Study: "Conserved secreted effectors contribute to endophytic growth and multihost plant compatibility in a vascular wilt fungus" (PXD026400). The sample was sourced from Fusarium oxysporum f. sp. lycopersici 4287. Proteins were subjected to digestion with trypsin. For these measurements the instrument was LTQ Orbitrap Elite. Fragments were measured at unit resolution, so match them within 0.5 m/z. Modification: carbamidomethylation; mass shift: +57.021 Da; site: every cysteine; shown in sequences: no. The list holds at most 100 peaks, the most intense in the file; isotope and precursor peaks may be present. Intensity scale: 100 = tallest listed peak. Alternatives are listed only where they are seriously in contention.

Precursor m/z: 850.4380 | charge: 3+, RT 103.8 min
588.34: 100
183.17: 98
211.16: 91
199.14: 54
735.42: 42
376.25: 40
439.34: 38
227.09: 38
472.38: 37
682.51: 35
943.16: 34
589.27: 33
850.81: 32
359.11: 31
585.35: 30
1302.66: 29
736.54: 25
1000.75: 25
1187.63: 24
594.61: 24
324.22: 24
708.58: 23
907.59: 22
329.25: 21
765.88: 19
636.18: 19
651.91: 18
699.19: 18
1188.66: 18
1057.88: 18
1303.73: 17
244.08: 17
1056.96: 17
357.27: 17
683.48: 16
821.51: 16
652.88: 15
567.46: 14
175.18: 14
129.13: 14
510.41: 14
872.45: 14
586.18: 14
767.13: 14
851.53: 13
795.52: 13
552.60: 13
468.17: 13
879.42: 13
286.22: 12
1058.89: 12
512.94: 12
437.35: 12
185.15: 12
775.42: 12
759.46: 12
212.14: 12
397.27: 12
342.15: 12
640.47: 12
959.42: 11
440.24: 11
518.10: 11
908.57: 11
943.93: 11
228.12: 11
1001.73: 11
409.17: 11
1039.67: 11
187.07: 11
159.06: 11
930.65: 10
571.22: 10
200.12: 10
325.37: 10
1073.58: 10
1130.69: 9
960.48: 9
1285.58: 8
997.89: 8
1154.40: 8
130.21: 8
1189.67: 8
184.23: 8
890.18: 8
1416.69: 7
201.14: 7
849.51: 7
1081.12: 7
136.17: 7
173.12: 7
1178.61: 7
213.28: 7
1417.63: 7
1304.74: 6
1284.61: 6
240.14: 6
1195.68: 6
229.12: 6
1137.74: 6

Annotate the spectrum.
y5: 588.34
a2: 199.14
y6: 735.42
y3: 376.25
b2: 227.09
y18++: 943.16
y5 M+1: 589.27
y12: 1302.66
y19++: 1000.75
y11: 1187.63
b3: 324.22
y13++: 708.58
y17++: 907.59
y12++: 651.91
y11 M+1: 1188.66
y12 M+1: 1303.73
y20++: 1056.96
y15++: 821.51
y1: 175.18
y7: 872.45
b4: 437.35
y8: 959.42
y9: 1073.58
y10: 1130.69
y8 M+1: 960.48
y12-NH3: 1285.58
y12-H2O: 1284.61

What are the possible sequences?
ILPLLDAGDIIIDGGNSHFPDSNR
ID confidence: 99%